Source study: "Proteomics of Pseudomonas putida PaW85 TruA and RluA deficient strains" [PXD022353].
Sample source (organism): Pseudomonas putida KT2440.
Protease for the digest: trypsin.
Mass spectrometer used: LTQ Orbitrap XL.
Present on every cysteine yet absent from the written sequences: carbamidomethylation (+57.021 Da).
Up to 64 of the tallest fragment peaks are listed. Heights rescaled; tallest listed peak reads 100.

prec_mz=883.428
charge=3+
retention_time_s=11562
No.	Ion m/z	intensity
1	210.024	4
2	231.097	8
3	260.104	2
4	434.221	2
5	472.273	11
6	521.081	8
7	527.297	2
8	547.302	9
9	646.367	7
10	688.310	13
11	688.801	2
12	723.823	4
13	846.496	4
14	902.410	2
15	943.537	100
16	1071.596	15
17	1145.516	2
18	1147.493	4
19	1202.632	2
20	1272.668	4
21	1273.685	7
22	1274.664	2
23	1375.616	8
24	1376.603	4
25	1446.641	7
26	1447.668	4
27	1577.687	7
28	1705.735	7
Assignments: 231.097 [b2]; 260.104 [internal MQ]; 434.221 [y3]; 472.273 [y8(2+)]; 527.297 [y9-H2O(2+)]; 547.302 [y4]; 646.367 [y5]; 688.310 [b12(2+)]; 723.823 [b13(2+)]; 846.496 [y7]; 902.410 [b8]; 943.537 [y8]; 1071.596 [y9]; 1147.493 [b10]; 1202.632 [y10]; 1273.685 [y11]; 1375.616 [b12]; 1446.641 [b13]; 1577.687 [b14]; 1705.735 [b15]
Top candidate: TEAESRVEMNLDAMQPSLVLMQR
Chance of being right: 0.99
Could also be: none
Mods: none; Elemental formula: C109H186N32O38S3; Share of listed intensity explained: 88%; Bonds covered: 11 of 22; Taxon: Pseudomonas putida; Neutral mass: 2647.262 Da